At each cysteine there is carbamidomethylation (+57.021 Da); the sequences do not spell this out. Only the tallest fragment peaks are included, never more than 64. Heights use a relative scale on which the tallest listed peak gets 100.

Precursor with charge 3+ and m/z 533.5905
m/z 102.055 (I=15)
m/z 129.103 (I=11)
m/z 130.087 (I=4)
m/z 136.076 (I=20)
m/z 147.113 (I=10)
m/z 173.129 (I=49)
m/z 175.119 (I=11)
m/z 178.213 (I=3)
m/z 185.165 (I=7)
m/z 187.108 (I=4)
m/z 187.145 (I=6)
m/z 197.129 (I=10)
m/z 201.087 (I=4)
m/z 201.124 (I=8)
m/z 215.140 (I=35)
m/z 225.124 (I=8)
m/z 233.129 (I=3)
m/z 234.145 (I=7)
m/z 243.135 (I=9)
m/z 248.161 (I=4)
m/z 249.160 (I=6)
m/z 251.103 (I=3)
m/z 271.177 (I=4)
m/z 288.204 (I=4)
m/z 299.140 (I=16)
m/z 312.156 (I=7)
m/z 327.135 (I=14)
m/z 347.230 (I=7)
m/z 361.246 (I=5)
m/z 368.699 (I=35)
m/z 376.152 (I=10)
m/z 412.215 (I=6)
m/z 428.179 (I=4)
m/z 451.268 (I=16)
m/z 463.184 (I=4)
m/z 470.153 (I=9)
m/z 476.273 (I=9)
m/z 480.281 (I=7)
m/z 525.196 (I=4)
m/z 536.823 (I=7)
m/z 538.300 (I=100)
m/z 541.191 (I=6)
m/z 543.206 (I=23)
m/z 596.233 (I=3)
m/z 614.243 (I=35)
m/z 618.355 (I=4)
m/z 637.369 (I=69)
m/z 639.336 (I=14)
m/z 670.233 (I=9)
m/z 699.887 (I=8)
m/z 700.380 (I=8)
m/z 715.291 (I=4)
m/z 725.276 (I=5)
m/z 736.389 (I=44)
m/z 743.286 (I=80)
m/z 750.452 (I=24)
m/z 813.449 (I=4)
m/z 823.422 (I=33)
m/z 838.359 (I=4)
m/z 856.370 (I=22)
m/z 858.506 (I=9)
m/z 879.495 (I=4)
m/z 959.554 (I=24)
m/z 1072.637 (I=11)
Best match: (+42.01)-M(+15.99)ASDADAELVSYIR
Probability: 0.90
Modified residues: acetylation on the N-terminus and oxidation on M1 | Error: +12.7 ppm | Neutral mass: 1597.750 Da
Fragment matches:
* 102.055 = imm. E
* 136.076 = imm. Y
* 175.119 = y(1)
* 271.177 = y(2)-NH3
* 288.204 = y(2)
* 451.268 = y(3)
* 538.300 = y(4)
* 637.369 = y(5)
* 750.452 = y(6)
* 879.495 = y(7)

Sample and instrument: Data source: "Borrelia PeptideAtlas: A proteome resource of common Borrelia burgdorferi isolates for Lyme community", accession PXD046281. This sample is of Borreliella burgdorferi origin. The sample: run type: fraction series; strain: B31-5A4; extract: total proteome, high pH reversed-phase fractionation; fraction: fraction 11.